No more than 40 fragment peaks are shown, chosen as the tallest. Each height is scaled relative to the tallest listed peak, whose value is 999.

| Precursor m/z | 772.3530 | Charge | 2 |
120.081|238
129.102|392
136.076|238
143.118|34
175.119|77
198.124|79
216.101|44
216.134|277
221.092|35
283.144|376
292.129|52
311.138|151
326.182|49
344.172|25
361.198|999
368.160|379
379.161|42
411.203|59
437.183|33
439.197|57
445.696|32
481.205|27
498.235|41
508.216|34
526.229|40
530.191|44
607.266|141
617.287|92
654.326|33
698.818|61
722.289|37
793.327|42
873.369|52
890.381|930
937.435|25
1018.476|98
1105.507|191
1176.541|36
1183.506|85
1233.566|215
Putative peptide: FYGASKPADMDWR [0.99]
Modifications: none | Formula: C70H98N18O20S | Intensity explained: 90% | Cleavages seen: 11 of 12 | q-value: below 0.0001 | Protein: Lipoprotein (MXAN_6709, Q1CXP7) | Protein positions: 145-157 | Organism: Myxococcus xanthus | Residues whose order the peaks leave open: M10-D11
Peaks accounted for:
- F immonium, 120.08
- Y immonium, 136.08
- y1, 175.12
- internal SK-H2O, 198.12
- internal SK, 216.13
- internal YG, 221.09
- a2, 283.14
- internal YGA, 292.13
- b2, 311.14
- y2-NH3, 344.17
- y2, 361.20
- b3, 368.16
- internal YGAS, 379.16
- a4, 411.20
- y7-NH3 2+, 437.18
- b4, 439.20
- y7 2+, 445.70
- a5, 498.24
- b5-H2O, 508.22
- b5, 526.23
- internal PADMD, 530.19
- y4, 607.27
- y11 2+, 617.29
- b6, 654.33
- y12 2+, 698.82
- y5, 722.29
- y6, 793.33
- y7, 890.38
- b9, 937.44
- y8, 1018.48
- y9, 1105.51
- y10, 1176.54
- b11, 1183.51
- y11, 1233.57

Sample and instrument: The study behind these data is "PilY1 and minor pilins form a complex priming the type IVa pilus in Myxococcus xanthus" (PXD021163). The specimen is from Myxococcus xanthus DK 1622. Sample details: strain: DK1622 derivative. The proteins had been digested by trypsin. MS instrument: Q Exactive.